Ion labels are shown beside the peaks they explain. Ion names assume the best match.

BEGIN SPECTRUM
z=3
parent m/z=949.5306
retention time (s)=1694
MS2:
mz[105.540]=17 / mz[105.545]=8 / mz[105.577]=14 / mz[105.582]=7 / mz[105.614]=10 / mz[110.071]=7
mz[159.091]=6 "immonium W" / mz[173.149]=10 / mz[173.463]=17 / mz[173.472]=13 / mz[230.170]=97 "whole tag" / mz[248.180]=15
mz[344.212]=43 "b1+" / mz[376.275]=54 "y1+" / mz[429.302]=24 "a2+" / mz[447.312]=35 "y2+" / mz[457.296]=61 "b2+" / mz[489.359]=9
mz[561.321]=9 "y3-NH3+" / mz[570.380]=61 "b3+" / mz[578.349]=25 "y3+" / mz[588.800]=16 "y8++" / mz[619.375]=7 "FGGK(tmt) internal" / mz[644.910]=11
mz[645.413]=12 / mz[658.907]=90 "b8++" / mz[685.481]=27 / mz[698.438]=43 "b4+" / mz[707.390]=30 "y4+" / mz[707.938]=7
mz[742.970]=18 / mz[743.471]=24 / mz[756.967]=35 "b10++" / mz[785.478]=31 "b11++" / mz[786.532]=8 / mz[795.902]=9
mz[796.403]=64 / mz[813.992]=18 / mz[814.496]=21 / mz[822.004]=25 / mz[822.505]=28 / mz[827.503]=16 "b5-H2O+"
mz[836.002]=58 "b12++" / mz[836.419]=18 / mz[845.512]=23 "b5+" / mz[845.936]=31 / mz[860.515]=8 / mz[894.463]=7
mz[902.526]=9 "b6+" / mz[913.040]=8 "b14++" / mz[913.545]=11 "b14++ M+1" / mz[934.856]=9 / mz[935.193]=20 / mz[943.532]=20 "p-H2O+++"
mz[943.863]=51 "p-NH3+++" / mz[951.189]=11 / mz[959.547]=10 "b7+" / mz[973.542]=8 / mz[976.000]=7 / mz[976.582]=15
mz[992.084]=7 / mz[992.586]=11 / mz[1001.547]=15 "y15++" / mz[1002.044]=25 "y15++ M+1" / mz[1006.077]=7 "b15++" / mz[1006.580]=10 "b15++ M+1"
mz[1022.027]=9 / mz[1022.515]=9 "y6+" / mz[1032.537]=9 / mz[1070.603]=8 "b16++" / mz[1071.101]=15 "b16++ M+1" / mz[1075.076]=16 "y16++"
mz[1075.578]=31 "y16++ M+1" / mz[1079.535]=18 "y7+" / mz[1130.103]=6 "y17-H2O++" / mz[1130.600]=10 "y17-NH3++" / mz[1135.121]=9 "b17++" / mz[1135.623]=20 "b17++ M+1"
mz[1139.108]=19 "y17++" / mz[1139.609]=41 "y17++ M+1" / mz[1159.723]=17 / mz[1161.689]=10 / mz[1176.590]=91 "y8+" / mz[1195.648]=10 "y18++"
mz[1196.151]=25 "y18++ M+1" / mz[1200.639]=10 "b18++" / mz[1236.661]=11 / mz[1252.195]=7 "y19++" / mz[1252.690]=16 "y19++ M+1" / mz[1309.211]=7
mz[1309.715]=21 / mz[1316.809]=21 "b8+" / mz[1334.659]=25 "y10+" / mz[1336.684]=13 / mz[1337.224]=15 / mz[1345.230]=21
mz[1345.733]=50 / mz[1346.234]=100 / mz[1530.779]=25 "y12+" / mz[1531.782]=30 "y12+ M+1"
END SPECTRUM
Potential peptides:
1. (tmt)-NLIQFGGK(tmt)PVGTPGWEEMAK(tmt) [99%]
Molecular formula: C122[13C]12H211N28[15N]3O34S
Precursor error: -2.4 ppm
Share of listed intensity explained: 63%
From protein: Large ribosomal subunit protein uL13m (CTHT_0071380, G0SFM5)
Precursor neutral mass: 2845.570 Da
Order not fixed by the main ion series: P9-V10

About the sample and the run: Sample species: Thermochaetoides thermophila. Sample conditions: strain: CGMCC 3.17990; material: mycelium; medium: CCM medium; time: 3 days growth; temperature: 30, 50 and 55 °C mixed in one TMT set; fraction: 18. Cleaved with trypsin. How were the spectra acquired? On Q Exactive Plus, using HCD.